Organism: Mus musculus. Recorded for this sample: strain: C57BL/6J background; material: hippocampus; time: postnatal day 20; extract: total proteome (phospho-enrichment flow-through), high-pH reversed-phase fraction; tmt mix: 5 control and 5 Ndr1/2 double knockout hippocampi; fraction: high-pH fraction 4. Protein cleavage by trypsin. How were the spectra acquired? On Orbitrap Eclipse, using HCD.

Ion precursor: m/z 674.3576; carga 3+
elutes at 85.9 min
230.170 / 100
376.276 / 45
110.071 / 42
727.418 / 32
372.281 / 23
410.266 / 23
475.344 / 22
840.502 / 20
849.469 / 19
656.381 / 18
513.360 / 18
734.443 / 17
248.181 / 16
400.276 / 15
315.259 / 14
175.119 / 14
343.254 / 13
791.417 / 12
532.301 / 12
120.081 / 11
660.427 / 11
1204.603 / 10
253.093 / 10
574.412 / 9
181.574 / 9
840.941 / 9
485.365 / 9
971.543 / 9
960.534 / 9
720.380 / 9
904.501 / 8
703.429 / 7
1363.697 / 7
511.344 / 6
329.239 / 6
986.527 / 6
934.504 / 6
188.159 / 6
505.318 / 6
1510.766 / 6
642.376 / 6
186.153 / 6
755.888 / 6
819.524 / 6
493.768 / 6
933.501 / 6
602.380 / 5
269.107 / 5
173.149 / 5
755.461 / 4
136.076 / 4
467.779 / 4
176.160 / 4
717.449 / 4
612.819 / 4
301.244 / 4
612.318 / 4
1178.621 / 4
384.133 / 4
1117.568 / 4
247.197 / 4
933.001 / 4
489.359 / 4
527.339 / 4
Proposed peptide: (tmt)-M(ox)LTEAIMHDC(cam)VVK(tmt)
Posterior probability: 98%
Mods: a TMT 6/10/11-plex tag on the N-terminus, oxidation on M1, carbamidomethylation on C10 and a TMT 6/10/11-plex tag on K13
Elemental formula: C81[13C]8H151N19[15N]2O25S3
Theoretical neutral mass: 2020.0561 Da
Intensity explained: 51%
Cleavages seen: 9 of 12
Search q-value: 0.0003
Measured neutral mass: 2020.051 Da
Interpreted peaks:
376.276 → y1
475.344 → y2
574.412 → y3
734.443 → y4
849.469 → y5
986.527 → y6
493.768 → y6^2+
1117.568 → y7
720.380 → b4
791.417 → b5
904.501 → b6
527.339 → b3-CH4SO
656.381 → b4-CH4SO
727.418 → b5-CH4SO
840.502 → b6-CH4SO
971.543 → b7-CH4SO
384.133 → internal-MHD
110.071 → imm(H)
230.170 → tag ion